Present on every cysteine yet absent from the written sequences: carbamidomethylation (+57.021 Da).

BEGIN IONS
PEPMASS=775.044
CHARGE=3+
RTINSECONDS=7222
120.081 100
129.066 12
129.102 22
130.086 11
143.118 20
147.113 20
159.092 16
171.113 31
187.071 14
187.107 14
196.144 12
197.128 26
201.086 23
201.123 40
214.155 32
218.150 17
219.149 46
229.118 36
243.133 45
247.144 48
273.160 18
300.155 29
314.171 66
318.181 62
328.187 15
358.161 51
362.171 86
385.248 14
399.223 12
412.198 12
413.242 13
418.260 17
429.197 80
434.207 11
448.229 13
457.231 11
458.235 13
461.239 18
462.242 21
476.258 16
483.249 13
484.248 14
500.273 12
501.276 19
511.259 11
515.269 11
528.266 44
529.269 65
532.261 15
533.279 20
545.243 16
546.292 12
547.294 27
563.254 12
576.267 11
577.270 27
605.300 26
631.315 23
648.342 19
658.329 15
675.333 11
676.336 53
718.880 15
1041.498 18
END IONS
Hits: {"QIGENETDERFQDVLMSLAK": "90%"}
Mods: none
Bonds covered: 4 of 19
Precursor neutral mass: 2322.110 Da
Residues whose order the peaks leave open: Q1-I2, G3-D8, E9-L18
Fragment ions: y1 at 147.113; y2 at 218.150; y12^2+ at 718.880; y18^2+ at 1041.498; y1-H2O at 129.102; y1-NH3 at 130.086; y2-NH3 at 201.123; a2 at 214.155; imm(F) at 120.081

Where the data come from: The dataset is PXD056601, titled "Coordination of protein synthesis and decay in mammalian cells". This sample is of Mus musculus origin. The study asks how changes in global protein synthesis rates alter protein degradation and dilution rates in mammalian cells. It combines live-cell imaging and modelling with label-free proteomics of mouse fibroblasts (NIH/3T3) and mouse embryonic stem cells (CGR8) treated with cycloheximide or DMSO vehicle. Digestion of the proteins employed trypsin. MS instrument: Orbitrap Exploris 480 | fragmentation: HCD.